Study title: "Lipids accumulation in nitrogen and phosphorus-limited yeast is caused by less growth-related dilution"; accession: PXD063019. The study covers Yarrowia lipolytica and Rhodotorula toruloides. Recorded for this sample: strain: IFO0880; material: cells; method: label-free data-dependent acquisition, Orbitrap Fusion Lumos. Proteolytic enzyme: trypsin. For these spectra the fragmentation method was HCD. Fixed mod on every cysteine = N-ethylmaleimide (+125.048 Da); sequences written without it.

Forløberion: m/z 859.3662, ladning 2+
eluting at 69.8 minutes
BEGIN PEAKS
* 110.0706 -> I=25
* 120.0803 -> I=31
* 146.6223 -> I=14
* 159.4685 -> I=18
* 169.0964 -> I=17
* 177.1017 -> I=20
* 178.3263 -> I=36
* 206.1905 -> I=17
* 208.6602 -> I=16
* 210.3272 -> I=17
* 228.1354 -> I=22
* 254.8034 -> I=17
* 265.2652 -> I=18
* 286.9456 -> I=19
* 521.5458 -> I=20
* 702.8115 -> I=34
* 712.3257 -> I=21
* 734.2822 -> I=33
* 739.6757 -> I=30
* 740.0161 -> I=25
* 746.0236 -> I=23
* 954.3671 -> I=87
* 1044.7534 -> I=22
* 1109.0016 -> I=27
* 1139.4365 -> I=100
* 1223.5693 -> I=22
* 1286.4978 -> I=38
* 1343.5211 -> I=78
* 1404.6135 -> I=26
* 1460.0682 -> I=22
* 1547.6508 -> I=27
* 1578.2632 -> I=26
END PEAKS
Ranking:
1) GLGFGFGQGYSDCER (prob. 99%)
Modified residues: only the fixed ones | Molecular formula: C75H104N20O25S | Monoisotopic mass: 1716.7202 Da | Explained intensity: 44% | Backbone bonds with an ion: 7 of 14 | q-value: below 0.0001 | Precursor neutral mass: 1716.718 Da | Peptide ends: one end was not made by the enzyme
Fragment assignments:
1139.4365 → y9
954.3671 → y7
1343.5211 → y11
1286.4978 → y10
734.2822 → y5
120.0803 → immonium F
1547.6508 → y13
228.1354 → b3